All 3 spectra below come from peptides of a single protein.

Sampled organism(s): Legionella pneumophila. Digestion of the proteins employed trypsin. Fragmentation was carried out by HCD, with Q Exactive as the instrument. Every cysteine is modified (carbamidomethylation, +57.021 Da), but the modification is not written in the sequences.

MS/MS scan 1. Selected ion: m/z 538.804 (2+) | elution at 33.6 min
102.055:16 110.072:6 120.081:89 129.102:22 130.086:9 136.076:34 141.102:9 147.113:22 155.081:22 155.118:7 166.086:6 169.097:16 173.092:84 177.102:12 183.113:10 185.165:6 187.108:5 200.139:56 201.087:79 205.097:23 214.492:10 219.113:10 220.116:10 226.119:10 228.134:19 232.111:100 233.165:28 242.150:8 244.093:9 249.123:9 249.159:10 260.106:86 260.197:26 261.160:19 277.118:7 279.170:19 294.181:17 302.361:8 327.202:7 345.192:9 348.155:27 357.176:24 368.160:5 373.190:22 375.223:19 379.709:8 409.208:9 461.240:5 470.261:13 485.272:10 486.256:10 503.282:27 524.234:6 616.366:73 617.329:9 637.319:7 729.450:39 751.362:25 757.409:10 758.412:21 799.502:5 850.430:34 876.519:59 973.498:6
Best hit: AEFLIQDIK, probability 0.99
Peaks accounted for:
  102.055 immonium E
  120.081 immonium F
  129.102 y1-H2O
  130.086 y1-NH3
  147.113 y1
  173.092 a2
  201.087 b2
  233.165 int FL-CO
  242.150 int IQ
  244.093 int QD
  249.123 int EF-CO
  260.197 y2
  261.160 int FL
  277.118 int EF
  348.155 b3
  357.176 int IQD
  375.223 y3
  461.240 b4
  470.261 int LIQD
  485.272 y4-H2O
  486.256 y4-NH3
  503.282 y4
  616.366 y5
  729.450 y6
  876.519 y7

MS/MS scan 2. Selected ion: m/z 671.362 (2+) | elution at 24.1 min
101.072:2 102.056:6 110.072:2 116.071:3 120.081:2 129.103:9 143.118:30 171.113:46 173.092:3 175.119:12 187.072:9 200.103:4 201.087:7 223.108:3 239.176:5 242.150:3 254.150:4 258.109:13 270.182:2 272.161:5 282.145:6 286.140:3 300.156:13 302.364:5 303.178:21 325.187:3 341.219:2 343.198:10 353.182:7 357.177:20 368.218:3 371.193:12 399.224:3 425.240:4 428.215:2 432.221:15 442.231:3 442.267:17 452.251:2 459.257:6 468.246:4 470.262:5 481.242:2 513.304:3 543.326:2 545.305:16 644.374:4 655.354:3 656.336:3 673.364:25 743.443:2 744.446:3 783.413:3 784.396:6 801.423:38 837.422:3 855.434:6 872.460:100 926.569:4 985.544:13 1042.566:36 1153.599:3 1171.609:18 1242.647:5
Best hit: VAEGIAQQLEQR, probability 0.99
Peaks accounted for:
  101.072 immonium Q
  102.056 immonium E
  143.118 a2
  171.113 b2
  173.092 int AE-CO
  175.119 y1
  187.072 int EG
  200.103 int AQ
  201.087 int AE
  242.150 int QL
  258.109 int EQ
  272.161 a3
  282.145 b3-H2O
  300.156 b3
  303.178 y2
  353.182 int QLE-H2O
  357.177 b4
  371.193 int QLE
  432.221 y3
  442.267 a5
  452.251 b5-H2O
  470.262 b5
  545.305 y4
  655.354 y5-H2O
  656.336 y5-NH3
  673.364 y5
  783.413 y6-H2O
  784.396 y6-NH3
  801.423 y6
  855.434 y7-NH3
  872.460 y7
  985.544 y8
  1042.566 y9
  1153.599 y10-H2O
  1171.609 y10
  1242.647 y11

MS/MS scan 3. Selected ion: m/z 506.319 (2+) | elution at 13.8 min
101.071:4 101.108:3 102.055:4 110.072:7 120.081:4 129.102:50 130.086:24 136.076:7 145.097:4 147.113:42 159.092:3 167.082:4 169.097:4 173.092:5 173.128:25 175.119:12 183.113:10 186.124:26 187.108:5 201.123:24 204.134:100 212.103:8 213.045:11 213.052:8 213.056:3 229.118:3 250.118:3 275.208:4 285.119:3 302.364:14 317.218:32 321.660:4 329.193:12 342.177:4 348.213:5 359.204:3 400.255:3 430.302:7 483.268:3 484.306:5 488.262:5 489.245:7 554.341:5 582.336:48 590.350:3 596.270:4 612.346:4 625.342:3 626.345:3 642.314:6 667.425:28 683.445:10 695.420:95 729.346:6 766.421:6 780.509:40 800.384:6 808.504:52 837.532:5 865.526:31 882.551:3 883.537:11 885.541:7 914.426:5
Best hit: TARPGVIIGK, probability 0.99
Peaks accounted for:
  101.108 immonium K
  129.102 y1-H2O
  130.086 y1-NH3
  145.097 a2
  147.113 y1
  173.092 b2
  186.124 y2-H2O
  187.108 y2-NH3
  204.134 y2
  317.218 y3
  329.193 b3
  348.213 b7²⁺
  430.302 y4
  483.268 b5
  554.341 a6
  582.336 b6
  667.425 a7
  683.445 y7
  695.420 b7
  780.509 a8
  808.504 b8
  837.532 a9
  865.526 b9

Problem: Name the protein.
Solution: Small ribosomal subunit protein uS3 (rpsC, Q5ZYN7).

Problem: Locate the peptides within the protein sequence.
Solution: AEFLIQDIK (29-37), TARPGVIIGK (69-78), VAEGIAQQLEQR (115-126).

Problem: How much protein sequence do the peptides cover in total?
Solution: The sequence coverage is 31 of 218 residues, equal to 14%.